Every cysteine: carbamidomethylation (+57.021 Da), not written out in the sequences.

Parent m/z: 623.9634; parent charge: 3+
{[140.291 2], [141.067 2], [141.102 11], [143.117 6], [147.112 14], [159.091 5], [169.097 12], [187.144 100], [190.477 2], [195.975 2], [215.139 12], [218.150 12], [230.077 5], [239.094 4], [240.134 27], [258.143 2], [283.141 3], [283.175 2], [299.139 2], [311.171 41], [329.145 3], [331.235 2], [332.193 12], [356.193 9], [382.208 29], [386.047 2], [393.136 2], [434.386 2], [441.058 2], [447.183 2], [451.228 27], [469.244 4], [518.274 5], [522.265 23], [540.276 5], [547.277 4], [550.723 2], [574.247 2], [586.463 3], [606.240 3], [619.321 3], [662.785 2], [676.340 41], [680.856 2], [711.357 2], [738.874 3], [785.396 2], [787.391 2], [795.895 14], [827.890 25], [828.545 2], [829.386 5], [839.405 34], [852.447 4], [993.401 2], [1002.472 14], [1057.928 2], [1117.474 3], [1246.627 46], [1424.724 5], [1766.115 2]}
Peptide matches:
* [Delta:H(2)C(2)]-AAAAASAVNDYYGTWGQK	highly likely
Error: -0.5 ppm; Cleavages seen: 13 of 17; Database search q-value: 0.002; Organism: Caenorhabditis elegans; Order not shown by the fragments: A1-A2, V8-D10, G16-Q17
Assignments: y1 = 147.112; y3 = 332.193; y4 = 518.274; y5 = 619.321; y6 = 676.340; y7 = 839.405; y8 = 1002.472; b2 = 169.097; b3 = 240.134; b4 = 311.171; b5 = 382.208; b6 = 469.244; b7 = 540.276; y2-NH3 = 258.143; b6-H2O = 451.228; b7-H2O = 522.265; a2 = 141.102; a4 = 283.175; ND internal = 230.077; VND internal = 329.145; immonium W = 159.091

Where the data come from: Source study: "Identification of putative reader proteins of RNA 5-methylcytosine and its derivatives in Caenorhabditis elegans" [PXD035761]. The sample was sourced from Caenorhabditis elegans. The sample: material: whole worm lysate, RNA bait pulldown; time: gravid adult; medium: NGM plates with E. coli HB101. The protein sample was treated with trypsin for digestion. Acquisition was done on Q Exactive. Charge deconvolution was applied to those fragments whose charge was readable.